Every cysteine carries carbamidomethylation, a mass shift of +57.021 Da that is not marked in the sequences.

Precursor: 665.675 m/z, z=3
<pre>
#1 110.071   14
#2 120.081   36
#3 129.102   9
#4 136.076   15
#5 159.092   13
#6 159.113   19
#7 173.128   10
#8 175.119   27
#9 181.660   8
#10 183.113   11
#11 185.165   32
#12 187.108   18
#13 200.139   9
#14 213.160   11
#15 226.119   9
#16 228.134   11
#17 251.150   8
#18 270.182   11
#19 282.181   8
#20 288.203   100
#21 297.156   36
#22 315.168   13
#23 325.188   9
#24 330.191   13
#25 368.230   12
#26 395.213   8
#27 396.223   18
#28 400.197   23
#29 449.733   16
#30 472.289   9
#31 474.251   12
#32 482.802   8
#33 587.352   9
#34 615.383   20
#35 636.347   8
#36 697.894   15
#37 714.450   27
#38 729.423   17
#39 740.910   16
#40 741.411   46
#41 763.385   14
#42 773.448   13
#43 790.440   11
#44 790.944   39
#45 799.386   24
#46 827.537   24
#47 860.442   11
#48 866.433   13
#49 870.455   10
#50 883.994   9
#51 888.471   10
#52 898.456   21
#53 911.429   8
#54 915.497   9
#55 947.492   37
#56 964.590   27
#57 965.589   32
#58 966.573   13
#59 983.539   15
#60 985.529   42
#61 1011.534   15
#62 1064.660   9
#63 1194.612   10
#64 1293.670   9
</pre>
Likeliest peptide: LVDHTEWAQWGSLPSLR (prob. 0.90)
Matched intensity: 21%; Bond coverage: 6 of 16; Source protein: Uncharacterized protein Rv0477 (Rv0477, P9WKV9); Residues: 45-61; Organism: Mycobacterium tuberculosis; Precursor neutral mass: 1994.003 Da; Residues whose order the peaks leave open: L1-V2, D3-Q9, G11-L13, P14-S15
What each peak is: y1 175.119; y2 288.203; y4 472.289; y7 729.423; y8 915.497; b2 213.160; y4-NH3++ 228.134; a2 185.165; H immonium 110.071; W immonium 159.092
Apparently also in the isolation window: RFHATGEVLPDSVVAELR, charge 3, m/z 666.03; its peaks: y5 587.352; y7 773.448; b7 799.386; b8 898.456; y9 985.529; b9 1011.534

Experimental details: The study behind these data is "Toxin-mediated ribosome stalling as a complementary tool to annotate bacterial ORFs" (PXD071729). The sample under study is from Mycobacterium tuberculosis H37Rv. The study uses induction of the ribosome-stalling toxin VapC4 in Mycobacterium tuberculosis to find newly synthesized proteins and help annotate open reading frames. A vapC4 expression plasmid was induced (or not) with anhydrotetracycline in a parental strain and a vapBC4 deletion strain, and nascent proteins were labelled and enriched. Proteolysis was carried out with trypsin. What were the spectra measured on? Orbitrap Eclipse.